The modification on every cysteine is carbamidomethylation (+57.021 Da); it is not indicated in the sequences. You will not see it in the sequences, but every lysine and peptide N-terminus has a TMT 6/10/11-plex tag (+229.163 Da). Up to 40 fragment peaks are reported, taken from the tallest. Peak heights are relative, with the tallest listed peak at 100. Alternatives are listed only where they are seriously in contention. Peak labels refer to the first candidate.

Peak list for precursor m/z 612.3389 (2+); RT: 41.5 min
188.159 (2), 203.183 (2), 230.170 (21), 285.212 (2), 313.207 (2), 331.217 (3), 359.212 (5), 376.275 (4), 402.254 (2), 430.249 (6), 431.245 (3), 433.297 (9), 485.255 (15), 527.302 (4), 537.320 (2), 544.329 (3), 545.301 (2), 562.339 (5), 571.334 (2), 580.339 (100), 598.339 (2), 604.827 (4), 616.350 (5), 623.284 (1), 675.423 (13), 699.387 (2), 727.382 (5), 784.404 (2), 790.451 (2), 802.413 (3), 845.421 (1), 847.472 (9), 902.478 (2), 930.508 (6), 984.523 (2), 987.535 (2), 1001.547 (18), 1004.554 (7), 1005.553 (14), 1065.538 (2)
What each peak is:
- tag ion, 230.170
- y1, 376.275
- y2, 433.297
- b3-CH4SO, 485.255
- y3-H2O, 544.329
- y3, 562.339
- precursor-CH4SO²⁺, 580.339
- b4-CH4SO, 598.339
- y4, 675.423
- b5-CH4SO, 727.382
- b6-CH4SO, 784.404
- y5, 790.451
- y6, 847.472
Sequence: M(+15.99)GDLEGK
How sure: very high
Formula: C46[13C]8H92N10[15N]2O17S
Calculated monoisotopic mass: 1222.6633 Da
Share of listed intensity explained: 64%
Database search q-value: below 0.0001
Protein match: Rac GTPase-activating protein 1 (tum, Q9N9Z9)
Observed mass: 1222.663 Da
Order not fixed by the main ion series: none

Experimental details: The sample derives from Drosophila melanogaster. Recorded for this sample: material: embryos; time: 18-24 h after egg laying; extract: anti-HA immunoprecipitation; mixed conditions: BRWD3-HA IP and Oregon-R control IP, 3 replicates each. Enzyme used for proteolysis: trypsin. These are HCD spectra acquired on Orbitrap Fusion.